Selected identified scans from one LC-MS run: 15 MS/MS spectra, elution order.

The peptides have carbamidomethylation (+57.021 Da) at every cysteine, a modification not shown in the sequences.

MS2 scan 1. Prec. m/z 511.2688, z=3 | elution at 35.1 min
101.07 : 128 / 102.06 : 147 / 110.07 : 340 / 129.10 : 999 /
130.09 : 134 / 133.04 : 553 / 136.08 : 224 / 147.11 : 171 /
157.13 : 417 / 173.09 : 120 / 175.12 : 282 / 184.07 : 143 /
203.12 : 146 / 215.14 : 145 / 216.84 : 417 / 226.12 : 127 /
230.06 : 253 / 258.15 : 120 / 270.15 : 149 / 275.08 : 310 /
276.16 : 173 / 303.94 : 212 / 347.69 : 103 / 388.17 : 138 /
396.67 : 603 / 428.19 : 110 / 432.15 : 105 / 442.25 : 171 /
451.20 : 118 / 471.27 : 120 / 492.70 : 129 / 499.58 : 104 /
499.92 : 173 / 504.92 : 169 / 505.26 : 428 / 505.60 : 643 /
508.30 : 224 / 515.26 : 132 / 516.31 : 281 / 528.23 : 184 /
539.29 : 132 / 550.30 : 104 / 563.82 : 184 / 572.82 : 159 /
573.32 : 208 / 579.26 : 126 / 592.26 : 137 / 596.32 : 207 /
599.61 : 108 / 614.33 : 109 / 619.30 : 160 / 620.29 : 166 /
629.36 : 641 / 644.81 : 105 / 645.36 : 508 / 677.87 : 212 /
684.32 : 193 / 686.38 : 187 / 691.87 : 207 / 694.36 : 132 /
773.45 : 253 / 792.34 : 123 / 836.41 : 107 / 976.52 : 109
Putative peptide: CNLENKKEEVLR (99%)
PTMs: only the fixed ones; Precursor mass error: +1.4 ppm; Intensity explained: 35%; Bond coverage: 8 of 11; Source protein: Nucleoprotein TPR (Tpr, F6ZDS4); Residues whose order the peaks leave open: N5-K6, E9-L11
Marked peaks: y1 (175.12), y4 (516.31), y5 (645.36), y6 (773.45), y8++ (508.30), y9++ (572.82), y10++ (629.36), y11++ (686.38), b2 (275.08), b3 (388.17), y9-H2O++ (563.82), y11-NH3++ (677.87), a1 (133.04), precursor-NH3+++ (505.60), imm(E) (102.06), y9++ isotope (573.32)

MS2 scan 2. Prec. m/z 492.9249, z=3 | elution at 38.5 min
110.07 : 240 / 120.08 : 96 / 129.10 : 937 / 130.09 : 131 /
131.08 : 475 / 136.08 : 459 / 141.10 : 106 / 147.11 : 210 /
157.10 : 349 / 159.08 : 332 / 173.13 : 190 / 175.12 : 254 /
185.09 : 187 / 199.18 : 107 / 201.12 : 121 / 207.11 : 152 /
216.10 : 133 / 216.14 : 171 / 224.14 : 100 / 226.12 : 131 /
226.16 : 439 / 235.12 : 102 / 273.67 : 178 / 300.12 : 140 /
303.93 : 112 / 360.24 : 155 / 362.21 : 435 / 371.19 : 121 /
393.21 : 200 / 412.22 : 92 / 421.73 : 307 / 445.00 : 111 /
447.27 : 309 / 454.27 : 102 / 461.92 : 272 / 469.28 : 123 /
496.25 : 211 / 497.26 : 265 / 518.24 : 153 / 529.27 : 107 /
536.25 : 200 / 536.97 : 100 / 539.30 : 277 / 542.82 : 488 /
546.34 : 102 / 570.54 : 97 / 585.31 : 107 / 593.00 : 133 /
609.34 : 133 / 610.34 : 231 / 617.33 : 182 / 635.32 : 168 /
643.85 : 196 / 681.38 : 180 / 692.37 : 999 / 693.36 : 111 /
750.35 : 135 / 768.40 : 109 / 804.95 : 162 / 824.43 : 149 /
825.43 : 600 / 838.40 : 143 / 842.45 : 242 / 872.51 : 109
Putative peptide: HPEATVPQYHAVK (90%)
PTMs: none; Precursor mass error: +0.5 ppm; Intensity explained: 27%; Bond coverage: 5 of 12; Source protein: Integrin alpha-7 (Itga7, Q61738); Residues whose order the peaks leave open: H1-P2, E3-T5, P7-Y9, H10-V12
Marked peaks: y1 (147.11), y4 (454.27), y7 (842.45), y7++ (421.73), b2 (235.12), b5 (536.25), b6 (635.32), y1-H2O (129.10), y1-NH3 (130.09), y7-NH3 (825.43), b5-H2O (518.24), imm(H) (110.07), imm(Y) (136.08)
Probable second peptide in the scan: SAGSALYASR (2+), giving b2 (159.08), y1 (175.12), b3 (216.10), y4 (496.25), y5 (609.34), y8 (824.43)

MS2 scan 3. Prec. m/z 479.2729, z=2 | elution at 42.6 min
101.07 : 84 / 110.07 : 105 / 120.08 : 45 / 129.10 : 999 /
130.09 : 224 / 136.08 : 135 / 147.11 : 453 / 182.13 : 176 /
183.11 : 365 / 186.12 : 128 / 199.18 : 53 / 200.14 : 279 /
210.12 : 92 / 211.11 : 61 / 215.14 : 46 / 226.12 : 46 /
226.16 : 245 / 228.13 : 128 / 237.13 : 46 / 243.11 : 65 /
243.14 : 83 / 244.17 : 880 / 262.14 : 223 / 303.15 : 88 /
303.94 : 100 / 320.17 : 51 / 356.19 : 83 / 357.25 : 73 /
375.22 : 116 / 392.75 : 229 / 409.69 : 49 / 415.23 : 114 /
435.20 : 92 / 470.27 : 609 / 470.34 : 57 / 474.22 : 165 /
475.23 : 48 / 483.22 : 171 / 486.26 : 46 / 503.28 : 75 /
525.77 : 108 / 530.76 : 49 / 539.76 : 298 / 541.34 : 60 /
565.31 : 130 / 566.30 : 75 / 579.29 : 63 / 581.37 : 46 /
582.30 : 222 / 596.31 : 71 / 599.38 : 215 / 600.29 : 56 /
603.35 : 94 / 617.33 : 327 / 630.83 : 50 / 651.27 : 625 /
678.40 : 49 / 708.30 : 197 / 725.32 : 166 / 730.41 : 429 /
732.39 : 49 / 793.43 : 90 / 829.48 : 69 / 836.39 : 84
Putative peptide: QVLNQIDK (99%)
PTMs: none; Precursor mass error: +2.2 ppm; Intensity explained: 41%; Bond coverage: 7 of 7; Source protein: Alpha-2-HS-glycoprotein (Ahsg, P29699); Residues whose order the peaks leave open: none
Marked peaks: y1 (147.11), y2 (262.14), y3 (375.22), y4 (503.28), y5 (617.33), y6 (730.41), y7 (829.48), b2 (228.13), y1-H2O (129.10), y1-NH3 (130.09), y4-NH3 (486.26), b2-H2O (210.12), b2-NH3 (211.11), b5-H2O (565.31), b6-H2O (678.40), a1 (101.07), a2 (200.14), precursor-H2O++ (470.27)
Probable second peptide in the scan: YRDTDGKELLPK (3+), giving y2 (244.17), b2 (320.17), y3 (357.25), b3 (435.20), y4 (470.34), y5 (599.38), b5 (651.27), b6 (708.30), b7 (836.39)

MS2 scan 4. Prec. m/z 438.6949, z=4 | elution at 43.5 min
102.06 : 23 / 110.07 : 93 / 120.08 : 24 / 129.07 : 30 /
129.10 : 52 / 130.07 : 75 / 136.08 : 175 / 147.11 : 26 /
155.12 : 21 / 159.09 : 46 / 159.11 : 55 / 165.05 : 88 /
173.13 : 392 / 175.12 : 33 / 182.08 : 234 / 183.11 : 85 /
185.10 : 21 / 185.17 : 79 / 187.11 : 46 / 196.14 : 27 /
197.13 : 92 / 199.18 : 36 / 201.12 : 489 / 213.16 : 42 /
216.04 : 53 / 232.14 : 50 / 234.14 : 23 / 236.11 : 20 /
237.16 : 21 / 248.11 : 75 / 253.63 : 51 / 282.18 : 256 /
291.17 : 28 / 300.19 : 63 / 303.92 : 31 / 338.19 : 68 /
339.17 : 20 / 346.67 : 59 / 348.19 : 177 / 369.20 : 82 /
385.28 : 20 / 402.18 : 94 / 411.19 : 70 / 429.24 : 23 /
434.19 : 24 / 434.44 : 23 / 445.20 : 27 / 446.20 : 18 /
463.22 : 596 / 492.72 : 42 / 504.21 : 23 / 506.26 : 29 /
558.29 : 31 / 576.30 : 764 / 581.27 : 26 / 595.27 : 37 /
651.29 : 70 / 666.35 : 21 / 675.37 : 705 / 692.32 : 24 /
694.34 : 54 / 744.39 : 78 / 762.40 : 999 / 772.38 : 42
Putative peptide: (pyro)-QIDQNWYEGEHHGR (90%)
PTMs: cyclisation to pyroglutamate on the N-terminus; Precursor mass error: +3.2 ppm; Intensity explained: 14%; Bond coverage: 7 of 13; Source protein: Sorbin and SH3 domain-containing protein 1 (Sorbs1, Q62417); Residues whose order the peaks leave open: Q1-W6, G9-E10
Marked peaks: y1 (175.12), y2 (232.14), y3 (369.20), y3++ (185.10), y4 (506.26), y4++ (253.63), y6 (692.32), y6++ (346.67), y7++ (411.19), y8++ (492.72), y7-H2O++ (402.18), a2 (197.13), precursor-H2O++++ (434.19), precursor-NH3++++ (434.44), imm(E) (102.06), imm(H) (110.07), imm(Y) (136.08), imm(W) (159.09)

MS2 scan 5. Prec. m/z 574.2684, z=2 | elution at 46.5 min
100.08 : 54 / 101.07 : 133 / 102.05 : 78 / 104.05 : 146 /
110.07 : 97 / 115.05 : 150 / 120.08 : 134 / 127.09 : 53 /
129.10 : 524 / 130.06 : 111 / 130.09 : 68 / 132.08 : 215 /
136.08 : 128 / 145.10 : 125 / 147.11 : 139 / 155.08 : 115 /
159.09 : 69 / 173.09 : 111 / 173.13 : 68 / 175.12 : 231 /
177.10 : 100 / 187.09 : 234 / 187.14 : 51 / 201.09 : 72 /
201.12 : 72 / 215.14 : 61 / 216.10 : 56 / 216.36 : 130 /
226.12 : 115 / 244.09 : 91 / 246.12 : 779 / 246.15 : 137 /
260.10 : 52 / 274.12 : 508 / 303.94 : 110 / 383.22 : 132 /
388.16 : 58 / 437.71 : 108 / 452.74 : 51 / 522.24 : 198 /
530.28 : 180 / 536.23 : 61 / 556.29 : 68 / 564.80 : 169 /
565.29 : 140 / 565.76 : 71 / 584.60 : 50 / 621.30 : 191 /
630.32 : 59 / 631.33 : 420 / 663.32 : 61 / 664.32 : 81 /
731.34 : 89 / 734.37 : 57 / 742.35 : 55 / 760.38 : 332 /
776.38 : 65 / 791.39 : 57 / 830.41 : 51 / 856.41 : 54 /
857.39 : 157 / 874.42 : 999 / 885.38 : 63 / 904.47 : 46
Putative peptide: SWNETFHAR (99%)
PTMs: none; Precursor mass error: +1.4 ppm; Intensity explained: 52%; Bond coverage: 7 of 8; Source protein: ATP synthase peripheral stalk subunit d, mitochondrial (Atp5pd, Q9DCX2); Residues whose order the peaks leave open: S1-W2
Marked peaks: y1 (175.12), y2 (246.15), y3 (383.22), y4 (530.28), y5 (631.33), y6 (760.38), y7 (874.42), y7++ (437.71), b2 (274.12), b3 (388.16), y7-H2O (856.41), y7-NH3 (857.39), y8-NH3++ (522.24), a2 (246.12), precursor-NH3++ (565.76), int(NE-CO) (216.10), int(NE) (244.09), imm(E) (102.05), imm(H) (110.07), imm(F) (120.08), imm(W) (159.09)

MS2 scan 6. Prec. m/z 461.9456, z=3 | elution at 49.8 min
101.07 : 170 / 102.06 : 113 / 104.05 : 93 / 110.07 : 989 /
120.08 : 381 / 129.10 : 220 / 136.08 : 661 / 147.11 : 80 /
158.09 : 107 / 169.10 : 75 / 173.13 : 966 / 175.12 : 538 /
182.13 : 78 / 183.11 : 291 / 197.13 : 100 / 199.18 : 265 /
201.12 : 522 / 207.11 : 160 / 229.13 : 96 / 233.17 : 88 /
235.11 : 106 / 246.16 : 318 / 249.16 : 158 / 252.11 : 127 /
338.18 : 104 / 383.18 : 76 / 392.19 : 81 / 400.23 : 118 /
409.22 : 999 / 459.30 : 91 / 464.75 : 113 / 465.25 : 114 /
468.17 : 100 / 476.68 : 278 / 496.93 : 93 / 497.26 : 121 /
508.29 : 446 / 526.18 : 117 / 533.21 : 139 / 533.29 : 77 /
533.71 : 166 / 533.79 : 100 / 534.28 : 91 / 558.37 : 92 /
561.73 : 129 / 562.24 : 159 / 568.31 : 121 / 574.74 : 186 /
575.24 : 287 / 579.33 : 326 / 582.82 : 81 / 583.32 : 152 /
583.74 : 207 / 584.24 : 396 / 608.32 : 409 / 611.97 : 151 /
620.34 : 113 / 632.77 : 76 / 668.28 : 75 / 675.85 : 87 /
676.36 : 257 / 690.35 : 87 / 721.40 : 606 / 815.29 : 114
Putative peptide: IIAGDKEVVIAQK (90%)
PTMs: none; Precursor mass error: +1.2 ppm; Intensity explained: 10%; Bond coverage: 4 of 12; Source protein: Protein transport protein Sec31A (Sec31a, Q3UPL0); Residues whose order the peaks leave open: A3-V8, I10-Q12
Marked peaks: y1 (147.11), y4 (459.30), y5 (558.37), y11++ (579.33), y1-H2O (129.10), a2 (199.18), imm(Q) (101.07), imm(E) (102.06)
Probable second peptide in the scan: HNNCMASHLTPAVYAR (4+), giving y1 (175.12), y2 (246.16), b2 (252.11), y3 (409.22), y4 (508.29), b4 (526.18), b7 (815.29)

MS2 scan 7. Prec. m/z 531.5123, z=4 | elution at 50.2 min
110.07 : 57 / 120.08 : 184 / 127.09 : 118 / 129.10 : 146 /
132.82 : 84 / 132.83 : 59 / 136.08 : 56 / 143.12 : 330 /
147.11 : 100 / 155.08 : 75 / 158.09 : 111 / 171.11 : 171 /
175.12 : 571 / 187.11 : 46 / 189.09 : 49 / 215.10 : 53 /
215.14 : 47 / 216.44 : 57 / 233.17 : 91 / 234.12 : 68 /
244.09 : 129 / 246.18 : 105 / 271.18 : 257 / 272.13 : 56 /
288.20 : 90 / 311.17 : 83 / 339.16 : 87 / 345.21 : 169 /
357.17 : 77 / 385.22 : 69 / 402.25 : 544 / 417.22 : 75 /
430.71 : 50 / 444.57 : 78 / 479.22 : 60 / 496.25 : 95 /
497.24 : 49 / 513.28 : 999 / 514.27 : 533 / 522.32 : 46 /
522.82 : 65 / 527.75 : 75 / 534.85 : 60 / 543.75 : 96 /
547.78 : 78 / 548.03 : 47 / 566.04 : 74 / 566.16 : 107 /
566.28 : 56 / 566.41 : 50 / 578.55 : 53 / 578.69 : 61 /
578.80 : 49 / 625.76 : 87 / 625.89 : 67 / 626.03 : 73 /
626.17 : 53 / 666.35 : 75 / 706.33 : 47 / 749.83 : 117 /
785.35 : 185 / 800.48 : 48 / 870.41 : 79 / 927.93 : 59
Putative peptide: AVVNGLASGNHGPDKDMDPTK (90%)
PTMs: none; Precursor mass error: +4.1 ppm; Intensity explained: 18%; Bond coverage: 6 of 20; Source protein: Sorbin and SH3 domain-containing protein 1 (Sorbs1, Q62417); Residues whose order the peaks leave open: A1-V2, V3-N4, G5-L6, S8-D18, P19-T20
Marked peaks: y1 (147.11), y3 (345.21), y14++ (749.83), y15++ (785.35), y17++ (870.41), b2 (171.11), y1-H2O (129.10), b13-H2O++ (578.80), a2 (143.12), imm(H) (110.07)

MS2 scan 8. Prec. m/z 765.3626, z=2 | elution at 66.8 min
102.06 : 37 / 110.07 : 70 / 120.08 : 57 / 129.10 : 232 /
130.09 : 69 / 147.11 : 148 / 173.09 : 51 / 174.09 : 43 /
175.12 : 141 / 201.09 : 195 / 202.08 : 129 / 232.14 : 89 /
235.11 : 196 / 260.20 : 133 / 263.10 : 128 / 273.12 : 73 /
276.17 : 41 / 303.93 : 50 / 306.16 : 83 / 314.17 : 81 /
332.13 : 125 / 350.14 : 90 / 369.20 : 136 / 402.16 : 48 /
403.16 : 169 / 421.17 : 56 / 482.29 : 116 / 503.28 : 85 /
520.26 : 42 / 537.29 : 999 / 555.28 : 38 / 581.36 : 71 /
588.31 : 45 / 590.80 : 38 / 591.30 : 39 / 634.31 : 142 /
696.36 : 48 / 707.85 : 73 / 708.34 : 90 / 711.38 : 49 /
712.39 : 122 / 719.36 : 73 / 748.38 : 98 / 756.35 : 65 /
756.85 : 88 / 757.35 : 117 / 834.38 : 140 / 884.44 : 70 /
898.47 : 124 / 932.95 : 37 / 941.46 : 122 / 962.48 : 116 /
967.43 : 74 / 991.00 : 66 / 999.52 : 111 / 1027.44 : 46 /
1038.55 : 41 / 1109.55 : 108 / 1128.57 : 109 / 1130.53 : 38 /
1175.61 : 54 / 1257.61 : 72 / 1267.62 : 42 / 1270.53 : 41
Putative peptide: DFSAFKDTDNELK (99%)
PTMs: none; Precursor mass error: +4.0 ppm; Intensity explained: 41%; Bond coverage: 10 of 12; Source protein: Metal transporter CNNM4 (Cnnm4, Q69ZF7); Residues whose order the peaks leave open: T8-D9, N10-E11
Marked peaks: y1 (147.11), y2 (260.20), y4 (503.28), y6 (719.36), y7 (834.38), y8 (962.48), y9 (1109.55), y9++ (555.28), y10++ (590.80), y11 (1267.62), y11++ (634.31), y12++ (707.85), b2 (263.10), b3 (350.14), b4 (421.17), b9 (1027.44), b11 (1270.53), y1-H2O (129.10), y1-NH3 (130.09), b3-H2O (332.13), b4-H2O (403.16), a2 (235.11), precursor-H2O++ (756.35), precursor-NH3++ (756.85), imm(E) (102.06), imm(F) (120.08), y10++ isotope (591.30), precursor-NH3++ isotope (757.35)
Probable second peptide in the scan: NSAEETWMVIHGR (2+), giving y1 (175.12), b2 (202.08), y2 (232.14), b3 (273.12), y3 (369.20), b4 (402.16), y4 (482.29), y5 (581.36), y6 (712.39), y7 (898.47), y8 (999.52), y9 (1128.57), y10 (1257.61)

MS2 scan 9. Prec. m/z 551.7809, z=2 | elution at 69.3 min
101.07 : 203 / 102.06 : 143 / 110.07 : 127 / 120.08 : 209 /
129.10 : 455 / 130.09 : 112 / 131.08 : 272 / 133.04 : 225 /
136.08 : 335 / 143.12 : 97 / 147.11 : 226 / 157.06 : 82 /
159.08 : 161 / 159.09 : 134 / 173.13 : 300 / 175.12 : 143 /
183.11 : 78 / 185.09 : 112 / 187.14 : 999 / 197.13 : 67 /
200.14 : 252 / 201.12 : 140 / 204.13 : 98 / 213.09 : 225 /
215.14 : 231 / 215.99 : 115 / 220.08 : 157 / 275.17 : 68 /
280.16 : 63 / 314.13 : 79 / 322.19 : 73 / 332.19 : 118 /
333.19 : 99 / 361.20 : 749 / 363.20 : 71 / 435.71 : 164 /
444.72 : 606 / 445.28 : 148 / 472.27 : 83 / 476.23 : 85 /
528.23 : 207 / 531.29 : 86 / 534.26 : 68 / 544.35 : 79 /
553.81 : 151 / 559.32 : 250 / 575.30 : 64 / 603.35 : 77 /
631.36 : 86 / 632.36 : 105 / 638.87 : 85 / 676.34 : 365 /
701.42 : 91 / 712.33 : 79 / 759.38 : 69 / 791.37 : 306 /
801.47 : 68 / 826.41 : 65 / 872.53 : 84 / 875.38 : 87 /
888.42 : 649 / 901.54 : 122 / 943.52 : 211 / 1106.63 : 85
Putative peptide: TLPDTVDWR (99%)
PTMs: none; Precursor mass error: +1.6 ppm; Intensity explained: 42%; Bond coverage: 7 of 8; Source protein: Cathepsin S (Ctss, O70370); Residues whose order the peaks leave open: T1-L2
Marked peaks: y1 (175.12), y2 (361.20), y3 (476.23), y4 (575.30), y5 (676.34), y6 (791.37), y7 (888.42), y7++ (444.72), b2 (215.14), y7-H2O++ (435.71), b2-H2O (197.13), a2 (187.14), int(PDT) (314.13), int(PDTVD) (528.23), imm(W) (159.09)

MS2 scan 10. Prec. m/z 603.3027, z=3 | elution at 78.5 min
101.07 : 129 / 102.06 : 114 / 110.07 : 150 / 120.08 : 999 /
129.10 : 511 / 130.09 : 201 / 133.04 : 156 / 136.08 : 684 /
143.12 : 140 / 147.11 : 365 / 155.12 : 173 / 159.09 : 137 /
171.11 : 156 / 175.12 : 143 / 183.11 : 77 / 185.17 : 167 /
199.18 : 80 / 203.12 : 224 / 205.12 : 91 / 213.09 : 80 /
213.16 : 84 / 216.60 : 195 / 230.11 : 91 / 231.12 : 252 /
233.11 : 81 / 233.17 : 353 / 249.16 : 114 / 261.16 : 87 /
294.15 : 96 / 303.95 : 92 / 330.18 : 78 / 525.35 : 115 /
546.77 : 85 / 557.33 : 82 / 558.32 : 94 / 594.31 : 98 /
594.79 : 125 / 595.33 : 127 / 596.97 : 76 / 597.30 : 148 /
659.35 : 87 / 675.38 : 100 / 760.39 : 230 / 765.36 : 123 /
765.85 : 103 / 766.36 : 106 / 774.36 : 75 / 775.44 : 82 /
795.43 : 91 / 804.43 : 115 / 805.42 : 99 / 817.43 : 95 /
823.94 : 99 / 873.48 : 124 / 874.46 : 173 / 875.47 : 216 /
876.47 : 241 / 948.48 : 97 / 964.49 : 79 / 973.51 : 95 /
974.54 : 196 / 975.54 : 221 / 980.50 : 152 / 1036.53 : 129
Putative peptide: FLQEFYYENELGKK (90%)
PTMs: none; Precursor mass error: +1.9 ppm; Intensity explained: 42%; Bond coverage: 4 of 13; Source protein: DNA replication licensing factor MCM7 (Mcm7, Q61881); Residues whose order the peaks leave open: F1-L2, Q3-Y6, E8-K13
Marked peaks: y1 (147.11), y7 (817.43), y8 (980.50), y12++ (774.36), b2 (261.16), y1-H2O (129.10), y1-NH3 (130.09), y5-NH3 (557.33), y12-H2O++ (765.36), y12-NH3++ (765.85), a2 (233.17), precursor-H2O+++ (597.30), imm(Q) (101.07), imm(E) (102.06), imm(F) (120.08), imm(Y) (136.08), y12-NH3++ isotope (766.36)

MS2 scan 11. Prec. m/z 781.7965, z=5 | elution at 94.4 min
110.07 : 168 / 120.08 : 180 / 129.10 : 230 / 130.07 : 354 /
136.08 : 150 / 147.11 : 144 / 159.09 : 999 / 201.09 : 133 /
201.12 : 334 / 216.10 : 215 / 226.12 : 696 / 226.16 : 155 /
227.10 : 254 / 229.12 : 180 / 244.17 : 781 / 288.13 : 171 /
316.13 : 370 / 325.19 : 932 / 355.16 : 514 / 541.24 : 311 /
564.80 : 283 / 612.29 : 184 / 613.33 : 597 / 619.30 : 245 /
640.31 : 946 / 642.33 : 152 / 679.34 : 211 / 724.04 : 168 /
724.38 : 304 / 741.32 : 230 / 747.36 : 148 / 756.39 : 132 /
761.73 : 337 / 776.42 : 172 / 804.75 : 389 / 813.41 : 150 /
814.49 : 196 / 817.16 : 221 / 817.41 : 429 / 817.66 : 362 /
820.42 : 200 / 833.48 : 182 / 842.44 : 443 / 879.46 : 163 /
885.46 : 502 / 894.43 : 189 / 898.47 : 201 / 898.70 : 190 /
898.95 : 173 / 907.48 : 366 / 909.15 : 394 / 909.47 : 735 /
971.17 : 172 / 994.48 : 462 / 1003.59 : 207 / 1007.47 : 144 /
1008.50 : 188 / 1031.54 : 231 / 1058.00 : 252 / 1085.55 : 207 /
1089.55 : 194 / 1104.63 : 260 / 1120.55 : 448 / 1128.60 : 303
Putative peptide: WEPQVPEQWAELELM(ox)VQRPGPVSAHSPCGHVLPK (90%)
PTMs: oxidation on M15; Precursor mass error: +7.0 ppm; Intensity explained: 50%; Bond coverage: 15 of 33; Source protein: Laminin subunit beta-2 (Lamb2, Q61292); Residues whose order the peaks leave open: W1-E2, P3-Q4, P6-Q8, M15-Q17, P19-S26, P27-L32
Marked peaks: y1 (147.11), y2 (244.17), y8 (907.48), y16++ (820.42), y17++ (898.47), y20++ (1085.55), y20+++ (724.04), y21+++ (761.73), y22+++ (804.75), y23+++ (842.44), y24+++ (885.46), y25+++ (909.15), y26+++ (971.17), b2 (316.13), b4 (541.24), b5 (640.31), y1-H2O (129.10), y2-H2O (226.16), a2 (288.13), int(PQV) (325.19), int(EPQ) (355.16), int(PQVPEQ) (679.34), imm(H) (110.07), imm(W) (159.09), y25+++ isotope (909.47)

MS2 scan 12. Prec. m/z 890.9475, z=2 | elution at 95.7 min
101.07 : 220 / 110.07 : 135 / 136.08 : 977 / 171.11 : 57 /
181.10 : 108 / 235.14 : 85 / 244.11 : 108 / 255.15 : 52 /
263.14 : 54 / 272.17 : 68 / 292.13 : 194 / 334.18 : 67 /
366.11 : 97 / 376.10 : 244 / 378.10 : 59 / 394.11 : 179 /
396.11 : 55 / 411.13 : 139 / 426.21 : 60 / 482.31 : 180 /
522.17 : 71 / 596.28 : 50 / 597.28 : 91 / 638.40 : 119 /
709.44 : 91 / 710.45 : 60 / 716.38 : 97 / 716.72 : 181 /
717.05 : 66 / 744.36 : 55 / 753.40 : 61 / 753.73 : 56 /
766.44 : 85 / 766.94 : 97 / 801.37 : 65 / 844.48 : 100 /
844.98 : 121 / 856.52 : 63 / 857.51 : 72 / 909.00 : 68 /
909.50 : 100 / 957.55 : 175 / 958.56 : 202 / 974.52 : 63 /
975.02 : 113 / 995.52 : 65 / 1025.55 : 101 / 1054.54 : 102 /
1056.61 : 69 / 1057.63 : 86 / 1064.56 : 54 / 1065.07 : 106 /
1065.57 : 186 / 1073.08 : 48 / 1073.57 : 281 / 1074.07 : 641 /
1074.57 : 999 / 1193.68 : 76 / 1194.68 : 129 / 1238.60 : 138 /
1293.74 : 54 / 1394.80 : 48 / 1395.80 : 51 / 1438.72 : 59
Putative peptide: GWVTVNEDSGSITIFR (90%)
PTMs: none; Precursor mass error: +0.7 ppm; Intensity explained: 5%; Bond coverage: 4 of 15; Source protein: Desmocollin-2 (Dsc2, P55292); Residues whose order the peaks leave open: G1-W2, T4-V5, N6-E7, D8-R16
Marked peaks: y9 (995.52), y11 (1238.60), y13 (1438.72), b2 (244.11), b4-H2O (426.21)

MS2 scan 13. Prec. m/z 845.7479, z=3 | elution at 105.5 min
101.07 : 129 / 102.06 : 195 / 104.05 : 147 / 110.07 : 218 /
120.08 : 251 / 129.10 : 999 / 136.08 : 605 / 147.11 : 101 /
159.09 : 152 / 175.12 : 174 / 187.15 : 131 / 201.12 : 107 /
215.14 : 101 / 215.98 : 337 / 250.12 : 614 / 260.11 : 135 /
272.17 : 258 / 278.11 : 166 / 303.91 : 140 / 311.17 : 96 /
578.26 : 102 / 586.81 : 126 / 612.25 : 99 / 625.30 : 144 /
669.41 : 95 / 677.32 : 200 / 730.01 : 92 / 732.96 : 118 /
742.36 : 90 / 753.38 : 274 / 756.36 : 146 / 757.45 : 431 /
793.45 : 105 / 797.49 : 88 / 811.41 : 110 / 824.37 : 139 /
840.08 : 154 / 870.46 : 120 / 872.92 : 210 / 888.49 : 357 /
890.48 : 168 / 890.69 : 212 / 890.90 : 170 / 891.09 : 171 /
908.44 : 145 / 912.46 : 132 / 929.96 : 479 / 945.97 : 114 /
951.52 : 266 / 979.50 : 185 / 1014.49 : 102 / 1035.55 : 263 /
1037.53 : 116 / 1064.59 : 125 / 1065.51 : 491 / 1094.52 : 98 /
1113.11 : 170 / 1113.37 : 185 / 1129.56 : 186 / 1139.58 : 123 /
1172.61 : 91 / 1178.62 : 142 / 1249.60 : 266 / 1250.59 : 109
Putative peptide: NYKGDVPMTEIDHFMPLLMQR (90%)
PTMs: none; Precursor mass error: +3.9 ppm; Intensity explained: 51%; Bond coverage: 9 of 20; Source protein: AP-1 complex subunit mu-2 (Ap1m2, Q9WVP1); Residues whose order the peaks leave open: N1-Y2, G4-D5, P7-D12, P16-Q20
Marked peaks: y1 (175.12), y6 (757.45), y7 (888.49), y8 (1035.55), y9 (1172.61), y9++ (586.81), y15++ (929.96), y16++ (979.50), y18++ (1065.51), y19++ (1129.56), y19+++ (753.38), b2 (278.11), b5 (578.26), b6 (677.32), b14++ (824.37), y14-NH3++ (872.92), b2-H2O (260.11), b7-H2O (756.36), a2 (250.12), precursor-NH3+++ (840.08), imm(Q) (101.07), imm(E) (102.06), imm(M) (104.05), imm(H) (110.07), imm(F) (120.08), imm(Y) (136.08)

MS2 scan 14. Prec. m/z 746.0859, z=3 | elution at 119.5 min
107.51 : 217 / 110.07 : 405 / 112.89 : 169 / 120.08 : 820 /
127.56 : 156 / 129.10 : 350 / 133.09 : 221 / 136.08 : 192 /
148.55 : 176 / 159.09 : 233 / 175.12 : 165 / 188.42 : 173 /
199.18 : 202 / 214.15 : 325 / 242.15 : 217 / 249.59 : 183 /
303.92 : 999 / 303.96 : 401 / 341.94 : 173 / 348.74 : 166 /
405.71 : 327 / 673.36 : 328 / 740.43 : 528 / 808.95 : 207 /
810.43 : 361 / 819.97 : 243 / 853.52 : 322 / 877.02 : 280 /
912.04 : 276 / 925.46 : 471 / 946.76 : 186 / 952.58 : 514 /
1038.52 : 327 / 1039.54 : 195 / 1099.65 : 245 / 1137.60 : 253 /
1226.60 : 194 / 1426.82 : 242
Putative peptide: RIELLDIVFVLDHSGSIGPR (90%)
PTMs: none; Precursor mass error: -0.8 ppm; Intensity explained: 46%; Bond coverage: 9 of 19; Source protein: Collagen alpha-5(VI) chain (Col6a5, A6H584); Residues whose order the peaks leave open: R1-D6, S14-P19
Marked peaks: y1 (175.12), y7 (673.36), y8 (810.43), y8++ (405.71), y9 (925.46), y10 (1038.52), y11 (1137.60), b6 (740.43), b7 (853.52), b8 (952.58), b9 (1099.65), b12 (1426.82), imm(H) (110.07), imm(F) (120.08)

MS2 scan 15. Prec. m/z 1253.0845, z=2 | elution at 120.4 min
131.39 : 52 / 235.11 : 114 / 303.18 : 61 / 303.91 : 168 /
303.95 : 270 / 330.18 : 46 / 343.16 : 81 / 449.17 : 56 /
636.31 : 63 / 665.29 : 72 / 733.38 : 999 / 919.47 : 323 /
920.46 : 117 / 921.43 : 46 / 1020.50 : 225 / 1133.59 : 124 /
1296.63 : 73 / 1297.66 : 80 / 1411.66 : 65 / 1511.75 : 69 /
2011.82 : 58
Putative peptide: SFLGGDSPSM(ox)VDYLTWPWFQR (90%)
PTMs: oxidation on M10; Precursor mass error: +2.9 ppm; Intensity explained: 68%; Bond coverage: 8 of 20; Source protein: Glutathione S-transferase omega-1 (Gsto1, O09131); Residues whose order the peaks leave open: S1-F2, L3-S7, P8-V11, D12-Y13, P17-F19, Q20-R21
Marked peaks: y2 (303.18), y5 (733.38), y6 (919.47), y7 (1020.50), y8 (1133.59), y10 (1411.66), y14++ (921.43), b2 (235.11), b3-H2O (330.18), int(LGGD) (343.16), int(SM(ox)VD) (449.17)

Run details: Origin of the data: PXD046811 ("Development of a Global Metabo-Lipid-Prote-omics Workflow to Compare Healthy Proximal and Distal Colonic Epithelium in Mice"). The sample under study is from Mus musculus. Experimental condition: genotype: wild type; health: healthy. The peptides come from proteins digested with trypsin. Peptides were fragmented with HCD and the spectra were recorded on Q Exactive HF-X.